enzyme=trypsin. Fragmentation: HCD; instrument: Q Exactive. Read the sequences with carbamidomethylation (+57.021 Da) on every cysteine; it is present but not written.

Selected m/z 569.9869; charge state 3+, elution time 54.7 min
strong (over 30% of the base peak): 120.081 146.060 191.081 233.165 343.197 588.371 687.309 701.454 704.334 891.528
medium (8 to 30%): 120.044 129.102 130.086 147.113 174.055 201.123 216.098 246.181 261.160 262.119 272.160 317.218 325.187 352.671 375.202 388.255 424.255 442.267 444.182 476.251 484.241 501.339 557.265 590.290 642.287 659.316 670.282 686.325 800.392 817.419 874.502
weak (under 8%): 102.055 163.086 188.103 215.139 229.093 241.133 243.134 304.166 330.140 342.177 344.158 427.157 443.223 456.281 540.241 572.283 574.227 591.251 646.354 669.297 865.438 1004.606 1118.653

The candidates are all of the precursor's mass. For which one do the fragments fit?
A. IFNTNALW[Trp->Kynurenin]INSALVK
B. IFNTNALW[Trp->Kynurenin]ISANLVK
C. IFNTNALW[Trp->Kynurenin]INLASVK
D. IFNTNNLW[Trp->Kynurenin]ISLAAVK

D (IFNTNNLW[Trp->Kynurenin]ISLAAVK). Tally of matched b and y ions: 7 for A, 7 for B, 7 for C and 16 for D.

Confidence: 90%
Peak annotations:
588.37  y6
701.45  y7
891.53  y8
233.17  a2
120.08  F immonium
704.33  b6
687.31  b6-NH3
343.20  int. SLAA
388.26  y4
261.16  b2
147.11  y1
501.34  y5
246.18  y2
216.10  int. NT
317.22  y3
272.16  int. SLA
129.10  y1-H2O
817.42  b7
375.20  b3
686.33  b6-H2O
800.39  b7-NH3
444.18  int. NTNN
201.12  int. IS
590.29  b5
262.12  int. FN
874.50  y8-NH3
130.09  y1-NH3
476.25  b4
330.14  int. NTN
304.17  int. LW[Trp->Kynurenin]
342.18  int. NNL
229.09  int. NN
572.28  b5-H2O
1004.61  y9
443.22  int. TNNL
188.10  int. NT-CO
1118.65  y10